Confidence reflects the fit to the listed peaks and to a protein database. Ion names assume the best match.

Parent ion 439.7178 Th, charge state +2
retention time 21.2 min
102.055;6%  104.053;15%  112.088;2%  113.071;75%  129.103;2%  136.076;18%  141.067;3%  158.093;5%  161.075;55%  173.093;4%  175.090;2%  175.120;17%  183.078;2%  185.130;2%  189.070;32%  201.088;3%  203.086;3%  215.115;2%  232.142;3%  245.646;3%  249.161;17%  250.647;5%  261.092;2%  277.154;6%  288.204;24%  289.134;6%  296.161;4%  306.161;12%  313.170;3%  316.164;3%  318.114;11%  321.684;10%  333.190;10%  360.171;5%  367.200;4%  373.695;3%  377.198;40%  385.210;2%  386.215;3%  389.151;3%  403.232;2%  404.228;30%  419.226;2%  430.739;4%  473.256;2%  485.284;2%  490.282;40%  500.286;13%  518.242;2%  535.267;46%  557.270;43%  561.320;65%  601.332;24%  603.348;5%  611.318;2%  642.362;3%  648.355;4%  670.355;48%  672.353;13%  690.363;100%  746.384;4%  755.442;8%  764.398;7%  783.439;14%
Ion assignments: 175.120 y1 +R, 306.161 y2 +M, 377.198 y3 +A, 490.282 y4 +L, 245.646 y4 2+, 561.320 y5 +A, 690.363 y6 +E, 189.070 b2 +GM, 318.114 b3 +E, 389.151 b4 +A, 158.093 y1-NH3, 289.134 y2-NH3, 360.171 y3-NH3, 473.256 y4-NH3, 672.353 y6-H2O, 161.075 a2, 173.093 EA-CO internal, 175.090 AM-CO internal, 183.078 EA-H2O internal, 185.130 AL internal, 201.088 EA internal, 203.086 AM internal, 261.092 ME internal, 385.210 EALA internal, 102.055 imm E, 104.053 imm M, 112.088 imm R-NH3
Proposed sequence: GMEALAMR [0.99]
Elemental formula: C35H63N11O11S2
Calculated mass: 877.4150 Da
Source protein: Carbon monoxide-induced hydrogenase CooH, putative (DVU_2291, Q729Q8)
Species: Nitratidesulfovibrio vulgaris
Order taken from the database: G1-M2
Likely also present: AVRDDLIMATGR [z=3] - 232.142 y2, 333.190 y3, 404.228 y4, 535.267 y5, 557.270 b5, 648.355 y6, 670.355 b6, 783.439 b7

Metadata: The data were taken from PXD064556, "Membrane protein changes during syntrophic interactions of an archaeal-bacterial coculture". Species in the dataset: Nitratidesulfovibrio vulgaris str. Hildenborough and Methanococcus maripaludis S2. Sample details: material: whole cells; medium: CCMA medium, anaerobic, 37 °C; time: stationary phase. Enzyme used for proteolysis: trypsin. How were the spectra acquired? On Orbitrap Exploris 480, using HCD.